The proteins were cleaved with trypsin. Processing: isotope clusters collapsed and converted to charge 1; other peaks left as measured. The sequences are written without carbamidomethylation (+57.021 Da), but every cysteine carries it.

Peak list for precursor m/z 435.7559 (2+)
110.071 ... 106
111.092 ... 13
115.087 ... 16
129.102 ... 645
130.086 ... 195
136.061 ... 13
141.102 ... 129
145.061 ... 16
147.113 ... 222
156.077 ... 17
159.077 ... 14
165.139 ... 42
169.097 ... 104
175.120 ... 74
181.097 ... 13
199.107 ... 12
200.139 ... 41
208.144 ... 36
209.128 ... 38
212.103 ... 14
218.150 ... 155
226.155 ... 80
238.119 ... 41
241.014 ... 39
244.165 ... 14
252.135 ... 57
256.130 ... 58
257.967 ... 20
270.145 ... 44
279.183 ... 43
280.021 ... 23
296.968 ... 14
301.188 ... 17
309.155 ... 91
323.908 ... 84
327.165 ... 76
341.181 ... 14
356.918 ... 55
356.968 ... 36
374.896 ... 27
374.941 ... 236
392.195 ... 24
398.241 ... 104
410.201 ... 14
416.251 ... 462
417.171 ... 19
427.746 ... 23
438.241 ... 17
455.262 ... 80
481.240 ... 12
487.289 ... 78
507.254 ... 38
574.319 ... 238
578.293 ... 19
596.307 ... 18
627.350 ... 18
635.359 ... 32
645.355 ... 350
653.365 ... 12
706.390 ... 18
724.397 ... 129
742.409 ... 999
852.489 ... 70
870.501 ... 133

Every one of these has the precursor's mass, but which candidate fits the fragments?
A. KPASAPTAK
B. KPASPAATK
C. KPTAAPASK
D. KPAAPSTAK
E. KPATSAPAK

Which one? A, KPASAPTAK.

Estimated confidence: confident, 99%
Annotated peaks:
y8+: 742.409
y1-H2O+: 129.102
y4+: 416.251
y7+: 645.355
y6+: 574.319
y1+: 147.113
y1-NH3+: 130.086
y2+: 218.150
p+: 870.501
int. PA-CO: 141.102
b8+: 724.397
y4-H2O+: 398.241
int. PA: 169.097
b2+: 226.155
b5+: 455.262
y5+: 487.289
int. PASA: 327.165
int. PAS: 256.130
int. APT-H2O: 252.135
int. APT: 270.145
b3-H2O+: 279.183
y2-H2O+: 200.139
int. PAS-H2O: 238.119
b2-NH3+: 209.128
b2-H2O+: 208.144
b7-H2O+: 635.359
y7-H2O+: 627.350
b8-H2O+: 706.390
y3-H2O+: 301.188
b5-NH3+: 438.241
int. AS: 159.077
int. APTA: 341.181
int. PT-H2O: 181.097
int. PT: 199.107
b7+: 653.365